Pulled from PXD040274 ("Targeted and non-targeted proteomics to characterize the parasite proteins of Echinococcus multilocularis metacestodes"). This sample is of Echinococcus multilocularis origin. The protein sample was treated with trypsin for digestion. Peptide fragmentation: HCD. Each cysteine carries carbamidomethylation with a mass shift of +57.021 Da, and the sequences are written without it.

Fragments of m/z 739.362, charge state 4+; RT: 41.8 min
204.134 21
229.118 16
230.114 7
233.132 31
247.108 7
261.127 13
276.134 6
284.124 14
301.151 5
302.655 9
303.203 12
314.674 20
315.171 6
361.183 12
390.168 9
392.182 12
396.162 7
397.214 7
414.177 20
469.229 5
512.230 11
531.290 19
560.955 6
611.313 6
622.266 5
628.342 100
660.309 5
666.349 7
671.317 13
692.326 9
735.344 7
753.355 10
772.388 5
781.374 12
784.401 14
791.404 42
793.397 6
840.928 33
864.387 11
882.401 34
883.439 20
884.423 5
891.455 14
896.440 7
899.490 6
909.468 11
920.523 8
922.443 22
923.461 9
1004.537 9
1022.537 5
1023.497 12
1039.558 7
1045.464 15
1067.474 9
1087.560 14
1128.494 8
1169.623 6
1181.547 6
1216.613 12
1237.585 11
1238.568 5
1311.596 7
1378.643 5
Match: EFHPELEYTQPGELDFLKDAYEVGK, probability 0.99
Modified residues: none | Formula: C136H196N30O44 | Matched intensity: 33% | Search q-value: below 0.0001 | Protein: Major egg antigen p40 (onco2, B5BV14) | Location: 84-108 | Observed mass: 2953.419 Da
Matched peaks:
* 204.134 = y2
* 284.124 = PGE internal
* 303.203 = y3
* 414.177 = b3
* 469.229 = PELE internal
* 560.955 = y15+++
* 622.266 = b5-H2O
* 666.349 = y6
* 735.344 = b6-H2O
* 753.355 = b6
* 772.388 = y20+++
* 781.374 = y7
* 840.928 = y15++
* 864.387 = b7-H2O
* 882.401 = b7
* 891.455 = y8-H2O
* 896.440 = y16-NH3++
* 909.468 = y8
* 1004.537 = y9-H2O
* 1045.464 = b8
* 1128.494 = b9-H2O
* 1169.623 = y10
Another precursor seems to contribute: DLYSNVVLSGGSTMYPGIADR, 3+, precursor 739.03. Ions: b2 229.118, y3 361.183, b3 392.182, y5 531.290, y6 628.342, b6 692.326, y7 791.404, y8 922.443, y9 1023.497, y13 1311.596